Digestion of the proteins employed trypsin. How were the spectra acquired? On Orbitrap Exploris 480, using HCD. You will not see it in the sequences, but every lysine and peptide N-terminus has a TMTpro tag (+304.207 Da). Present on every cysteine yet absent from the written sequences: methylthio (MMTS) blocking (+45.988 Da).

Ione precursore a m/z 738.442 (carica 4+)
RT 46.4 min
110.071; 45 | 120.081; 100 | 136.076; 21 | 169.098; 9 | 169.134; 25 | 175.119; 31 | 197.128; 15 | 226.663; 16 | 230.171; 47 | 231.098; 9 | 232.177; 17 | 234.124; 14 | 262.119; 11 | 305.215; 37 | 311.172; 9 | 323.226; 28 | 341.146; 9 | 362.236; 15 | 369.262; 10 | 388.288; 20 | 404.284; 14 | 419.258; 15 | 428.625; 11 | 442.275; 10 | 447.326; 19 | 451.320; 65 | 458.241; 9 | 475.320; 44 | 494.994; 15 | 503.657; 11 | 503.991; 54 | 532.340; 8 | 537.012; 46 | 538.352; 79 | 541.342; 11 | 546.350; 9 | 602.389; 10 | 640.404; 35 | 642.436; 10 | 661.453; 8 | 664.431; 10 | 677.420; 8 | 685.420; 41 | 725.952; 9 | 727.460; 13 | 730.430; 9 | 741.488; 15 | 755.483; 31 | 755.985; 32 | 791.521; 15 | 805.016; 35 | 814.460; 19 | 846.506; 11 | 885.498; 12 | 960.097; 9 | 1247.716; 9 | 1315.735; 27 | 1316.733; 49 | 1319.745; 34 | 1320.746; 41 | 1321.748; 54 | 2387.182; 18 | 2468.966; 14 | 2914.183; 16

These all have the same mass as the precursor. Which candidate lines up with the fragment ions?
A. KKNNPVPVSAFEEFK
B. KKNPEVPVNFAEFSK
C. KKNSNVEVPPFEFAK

B, namely KKNPEVPVNFAEFSK.

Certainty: very high
Ions assigned:
m/z 120.08: imm. F
m/z 305.22: intact tag
m/z 311.17: internal-PVN
m/z 341.15: internal-NPE
m/z 369.26: b1^2
m/z 428.63: b3^3
m/z 451.32: y1
m/z 458.24: internal-PVNF
m/z 503.99: b5^3
m/z 537.01: b6^3
m/z 538.35: y2
m/z 602.39: b8^3
m/z 640.40: b9^3
m/z 642.44: b3^2
m/z 685.42: y3
m/z 755.48: b5^2
m/z 755.99: b5^2 13C
m/z 805.02: b6^2
m/z 814.46: y4
m/z 885.50: y5
m/z 960.10: b9^2